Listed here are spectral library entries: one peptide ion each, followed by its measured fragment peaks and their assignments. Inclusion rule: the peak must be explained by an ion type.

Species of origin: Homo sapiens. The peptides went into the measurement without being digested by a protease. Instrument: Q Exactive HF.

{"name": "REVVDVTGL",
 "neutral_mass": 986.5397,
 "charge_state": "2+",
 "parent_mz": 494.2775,
 "peakList": [[72.0812, 100, "Imm-V"], [74.0605, 27, "Imm-T"], [84.0448, 8, "Imm-E-H2O"], [86.0967, 98, "Imm-L/I"], [88.0397, 3, "Imm-D"], [102.0553, 6, "Imm-E"], [131.0811, 3, "internal-TG-CO"], [132.1016, 40, "y1"], [141.0661, 2, "internal-TG-H2O"], [159.0759, 12, "internal-TG"], [171.1124, 6, "y2-H2O"], [173.1282, 14, "internal-VT-CO"], [183.1122, 3, "internal-VT-H2O"], [187.1075, 3, "internal-VD-CO"], [189.1229, 36, "y2"], [201.1231, 4, "internal-VT"], [215.1025, 2, "internal-VD"], [290.1709, 5, "y3"], [385.2183, 5, "b3"], [391.2095, 4, "b7-H2O++"], [456.2910, 2, "a4"], [484.2880, 6, "b4"], [582.2862, 4, "b5-NH3"], [599.3132, 64, "b5"], [670.3874, 2, "a6"], [698.3821, 15, "b6"], [781.4191, 5, "b7-H2O"], [799.4224, 10, "b7"], [828.4567, 2, "a8"], [856.4528, 8, "b8"]]}
Confidence in the match: firm

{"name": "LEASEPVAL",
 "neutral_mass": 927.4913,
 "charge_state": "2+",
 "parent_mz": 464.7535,
 "peakList": [[70.0656, 76, "Imm-P"], [72.0813, 66, "Imm-V"], [84.0449, 7, "Imm-E-H2O"], [86.0968, 100, "Imm-L/I"], [102.0552, 10, "Imm-E"], [132.1018, 66, "y1"], [159.0764, 3, "internal-AS"], [169.1333, 13, "internal-PV-CO"], [171.1128, 2, "internal-VA"], [185.1290, 3, "y2-H2O"], [189.0864, 14, "internal-SE-CO"], [197.1280, 15, "internal-PV"], [199.0710, 2, "internal-SE-H2O"], [201.0871, 2, "internal-EA"], [203.1387, 37, "y2"], [215.1380, 12, "a2"], [217.0818, 10, "internal-SE"], [227.1026, 4, "internal-EP"], [243.1332, 13, "b2"], [268.1653, 6, "internal-PVA"], [270.1084, 5, "internal-EAS-H2O"], [288.1202, 2, "internal-EAS"], [296.1244, 4, "internal-SEP-H2O"], [314.1346, 5, "internal-SEP"], [314.1702, 6, "b3"], [383.1905, 2, "b4-H2O"], [385.1705, 4, "internal-ASEP"], [399.2632, 2, "y4"], [401.2018, 3, "b4"], [417.1627, 2, "internal-EASE"], [456.2423, 2, "p-NH3++"], [510.2941, 2, "y5-H2O"], [512.2341, 7, "b5-H2O"], [530.2449, 9, "b5"], [609.2879, 2, "b6-H2O"], [627.2941, 3, "b6"]]}
Confidence in the match: firm

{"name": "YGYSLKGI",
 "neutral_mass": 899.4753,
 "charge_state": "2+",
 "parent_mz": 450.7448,
 "peakList": [[84.0811, 10, "Imm-K-NH3"], [86.0967, 24, "Imm-L/I"], [132.1017, 2, "y1"], [136.0755, 100, "Imm-Y"], [171.1125, 1, "y2-H2O"], [189.1234, 1, "y2"], [193.0966, 6, "a2"], [221.0910, 7, "b2"], [290.1131, 4, "internal-GYS-H2O"], [308.1239, 6, "internal-GYS"], [317.2175, 10, "y3"], [430.3011, 2, "y4"], [517.3344, 3, "y5"], [737.4146, 3, "y7"]]}
Confidence in the match: firm

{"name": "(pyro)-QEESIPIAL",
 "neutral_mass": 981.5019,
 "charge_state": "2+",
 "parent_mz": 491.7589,
 "peakList": [[70.0658, 43, "Imm-P"], [84.0448, 16, "a1"], [86.0970, 100, "Imm-L/I"], [102.0554, 24, "Imm-E"], [132.1021, 60, "y1"], [133.1035, 2, "y1 iso1"], [183.1493, 51, "internal-IP-CO"], [185.1288, 3, "y2-H2O"], [189.0883, 4, "internal-ES-CO"], [199.0716, 14, "internal-ES-H2O"], [203.1390, 27, "y2"], [211.1440, 41, "internal-IP"], [213.0869, 11, "a2"], [217.0812, 5, "internal-ES"], [223.0726, 2, "b2-H2O"], [241.0819, 36, "b2"], [282.1810, 19, "internal-PIA"], [298.1762, 1, "internal-SIP"], [342.1266, 3, "a3"], [352.1141, 10, "b3-H2O"], [370.1248, 11, "b3"], [413.2758, 11, "y4"], [429.1619, 3, "a4"], [439.1462, 29, "b4-H2O"], [457.1575, 14, "b4"], [552.2302, 12, "b5-H2O"]]}
Confidence in the match: firm

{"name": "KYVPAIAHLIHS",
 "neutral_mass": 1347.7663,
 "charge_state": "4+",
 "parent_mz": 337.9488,
 "peakList": [[101.1079, 8, "a1"], [106.0504, 8, "y1"], [110.0717, 100, "Imm-H"], [136.0758, 13, "Imm-Y"], [225.0980, 14, "y2-H2O"], [243.1095, 30, "y2"], [274.1552, 9, "b2-H2O"], [275.1382, 9, "b2-NH3"], [282.1808, 8, "internal-PAI"], [292.1668, 12, "b2"], [294.6660, 7, "y5-H2O++"], [303.6720, 18, "y5++"], [322.1865, 34, "internal-IAH"], [356.1941, 12, "y3"], [363.2394, 5, "a3"], [364.2347, 17, "internal-HLI"], [373.2229, 16, "b3-H2O"], [374.2057, 8, "b3-NH3"], [386.7271, 7, "y7-H2O++"], [391.2328, 35, "b3"], [393.2246, 6, "internal-AIAH"], [431.2470, 7, "y8++"], [435.2715, 16, "internal-IAHL"], [469.2790, 10, "y4"], [490.2771, 10, "internal-PAIAH"], [606.3316, 8, "y5"], [677.3703, 11, "y6"]]}
Confidence in the match: firm

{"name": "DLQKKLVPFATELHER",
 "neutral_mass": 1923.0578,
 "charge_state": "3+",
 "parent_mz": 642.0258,
 "peakList": [[175.1182, 24, "y1"], [201.1227, 100, "a2"], [215.1387, 10, "internal-EL-CO"], [217.1332, 52, "internal-PF-CO"], [229.1174, 28, "b2"], [243.1337, 9, "internal-EL"], [245.1282, 39, "internal-PF"], [257.1602, 9, "internal-QK"], [304.1597, 13, "y2"], [316.1632, 10, "internal-PFA"], [357.1764, 19, "b3"], [441.2211, 26, "y3"], [469.3506, 11, "internal-KKLV"], [541.2812, 10, "y9-H2O++"], [550.2786, 26, "y9++"], [554.3052, 44, "y4"], [613.3682, 11, "b5"], [683.3475, 27, "y5"], [708.4372, 10, "b6-H2O"], [784.3887, 61, "y6"], [825.5186, 40, "b7"], [855.4247, 69, "y7"], [1002.5004, 35, "y8"], [1082.5376, 14, "y9-NH3"], [1099.5471, 44, "y9"]]}
Confidence in the match: firm